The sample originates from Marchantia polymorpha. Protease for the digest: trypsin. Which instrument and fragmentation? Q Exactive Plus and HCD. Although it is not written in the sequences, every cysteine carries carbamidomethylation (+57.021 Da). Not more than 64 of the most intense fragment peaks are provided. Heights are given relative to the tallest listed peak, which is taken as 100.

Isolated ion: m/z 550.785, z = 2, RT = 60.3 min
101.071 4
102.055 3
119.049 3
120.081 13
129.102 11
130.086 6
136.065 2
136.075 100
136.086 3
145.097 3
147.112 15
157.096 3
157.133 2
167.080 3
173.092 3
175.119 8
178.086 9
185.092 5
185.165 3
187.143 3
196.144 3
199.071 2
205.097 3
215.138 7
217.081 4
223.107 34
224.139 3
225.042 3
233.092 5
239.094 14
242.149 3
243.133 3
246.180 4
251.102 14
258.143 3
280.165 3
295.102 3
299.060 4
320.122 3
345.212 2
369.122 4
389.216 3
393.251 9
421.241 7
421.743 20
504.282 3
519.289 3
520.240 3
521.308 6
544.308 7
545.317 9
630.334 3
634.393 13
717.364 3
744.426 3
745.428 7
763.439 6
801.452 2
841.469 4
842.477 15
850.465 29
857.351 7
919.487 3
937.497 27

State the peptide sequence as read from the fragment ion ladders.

The neutral mass is 1099.555 Da for the 2+ precursor at m/z 550.785.

The y-ion series, read from the C-terminus, with a start of 19.018 (water plus a proton):
y1 147.112: +128.094 = K
y2 246.180: +99.068 = V
y3 393.251: +147.071 = F
y4 521.308: +128.057 = Q
y5 634.393: +113.085 = L/I
y6 763.439: +129.046 = E
y7 850.465: +87.026 = S
y8 937.497: +87.032 = S
Last y ion to MH+: 163.07 = Y

The peptide that matches is YSSELQFVK, with a calculated mass of 1099.555 Da. Caveat: nothing in these steps tells L from I.

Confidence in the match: very high, 99%
Fragment matches: 147.112 = y1+, 246.180 = y2+, 393.251 = y3+, 521.308 = y4+, 634.393 = y5+, 763.439 = y6+, 850.465 = y7+, 937.497 = y8+, 251.102 = b2+, 129.102 = y1-H2O+, 130.086 = y1-NH3+, 504.282 = y4-NH3+, 745.428 = y6-H2O+, 919.487 = y8-H2O+, 233.092 = b2-H2O+, 320.122 = b3-H2O+, 223.107 = a2+, 199.071 = int SE-H2O, 215.138 = int EL-CO, 217.081 = int SE, 242.149 = int LQ, 243.133 = int EL, 389.216 = int LQF, 101.071 = immonium Q, 102.055 = immonium E, 120.081 = immonium F, 136.075 = immonium Y